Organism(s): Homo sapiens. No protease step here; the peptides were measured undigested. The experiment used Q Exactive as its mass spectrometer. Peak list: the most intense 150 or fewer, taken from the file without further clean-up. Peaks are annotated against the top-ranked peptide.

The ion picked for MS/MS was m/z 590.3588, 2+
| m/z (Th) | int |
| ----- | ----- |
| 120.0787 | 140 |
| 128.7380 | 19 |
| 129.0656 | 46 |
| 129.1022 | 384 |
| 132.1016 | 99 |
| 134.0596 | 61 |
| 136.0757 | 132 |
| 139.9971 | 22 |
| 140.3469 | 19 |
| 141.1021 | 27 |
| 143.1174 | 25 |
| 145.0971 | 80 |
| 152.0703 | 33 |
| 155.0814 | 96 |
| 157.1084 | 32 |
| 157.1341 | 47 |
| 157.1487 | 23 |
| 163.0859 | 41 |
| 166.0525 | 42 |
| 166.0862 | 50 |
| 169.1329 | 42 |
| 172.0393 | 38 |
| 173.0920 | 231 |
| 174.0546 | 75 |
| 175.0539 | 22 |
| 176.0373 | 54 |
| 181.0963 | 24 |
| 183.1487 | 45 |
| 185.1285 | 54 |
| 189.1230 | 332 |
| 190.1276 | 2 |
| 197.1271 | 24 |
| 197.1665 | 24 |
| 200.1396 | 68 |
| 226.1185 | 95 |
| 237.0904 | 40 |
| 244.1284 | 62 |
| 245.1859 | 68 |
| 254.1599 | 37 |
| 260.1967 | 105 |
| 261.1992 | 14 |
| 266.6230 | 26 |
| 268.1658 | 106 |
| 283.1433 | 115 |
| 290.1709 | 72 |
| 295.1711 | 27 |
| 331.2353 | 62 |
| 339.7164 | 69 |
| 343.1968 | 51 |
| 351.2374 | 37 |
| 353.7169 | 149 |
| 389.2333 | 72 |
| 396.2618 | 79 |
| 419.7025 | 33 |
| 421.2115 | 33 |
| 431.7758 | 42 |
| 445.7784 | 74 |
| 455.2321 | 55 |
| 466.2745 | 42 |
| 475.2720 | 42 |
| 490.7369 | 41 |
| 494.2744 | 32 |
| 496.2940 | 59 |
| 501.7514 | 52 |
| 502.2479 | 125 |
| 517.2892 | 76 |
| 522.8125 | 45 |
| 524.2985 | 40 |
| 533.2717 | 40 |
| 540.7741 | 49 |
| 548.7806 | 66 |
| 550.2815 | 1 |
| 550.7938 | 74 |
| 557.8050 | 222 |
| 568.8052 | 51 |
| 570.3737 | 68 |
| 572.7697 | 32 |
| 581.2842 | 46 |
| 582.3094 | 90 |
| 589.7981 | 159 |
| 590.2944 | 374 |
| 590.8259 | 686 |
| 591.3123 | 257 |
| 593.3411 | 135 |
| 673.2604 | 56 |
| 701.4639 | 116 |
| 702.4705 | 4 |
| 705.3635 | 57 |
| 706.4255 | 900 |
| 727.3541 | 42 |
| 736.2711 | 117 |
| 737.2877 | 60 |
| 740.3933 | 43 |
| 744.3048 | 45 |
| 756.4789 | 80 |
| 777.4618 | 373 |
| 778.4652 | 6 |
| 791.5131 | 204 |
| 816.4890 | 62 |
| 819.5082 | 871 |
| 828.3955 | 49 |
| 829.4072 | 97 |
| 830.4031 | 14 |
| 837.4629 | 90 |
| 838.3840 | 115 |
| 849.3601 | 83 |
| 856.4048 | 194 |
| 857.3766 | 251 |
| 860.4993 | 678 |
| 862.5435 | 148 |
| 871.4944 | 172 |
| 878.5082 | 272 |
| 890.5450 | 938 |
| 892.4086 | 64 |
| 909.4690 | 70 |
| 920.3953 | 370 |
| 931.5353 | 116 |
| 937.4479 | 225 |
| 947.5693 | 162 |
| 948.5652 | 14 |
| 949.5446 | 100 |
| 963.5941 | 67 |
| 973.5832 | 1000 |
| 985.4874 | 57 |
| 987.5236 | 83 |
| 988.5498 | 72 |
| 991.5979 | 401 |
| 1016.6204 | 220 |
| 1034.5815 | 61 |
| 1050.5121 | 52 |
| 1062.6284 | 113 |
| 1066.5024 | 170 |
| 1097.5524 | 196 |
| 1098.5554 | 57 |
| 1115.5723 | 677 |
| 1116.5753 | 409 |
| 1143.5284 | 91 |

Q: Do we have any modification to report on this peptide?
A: No, there is none to report.

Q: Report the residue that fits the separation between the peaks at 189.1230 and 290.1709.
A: The step is 101.0479; threonine (T) has residue mass 101.0477 and matches it.

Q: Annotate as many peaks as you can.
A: y2 = 189.12, y3 = 290.17, b4 = 496.29, b5 = 593.34, b6 = 706.43, b6(2+) = 353.72, b7 = 819.51, b8 = 890.55, b8(2+) = 445.78, b9 = 991.60, b10 = 1062.63, y4-H2O = 343.20, b9-H2O = 973.58, b10-H2O(2+) = 522.81, a2 = 183.15, a7 = 791.51, a9 = 963.59, int ATA-H2O = 226.12, int ATA = 244.13, y2 13C = 190.13

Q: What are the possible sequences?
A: LPREPLIATAV (confidence 0.99)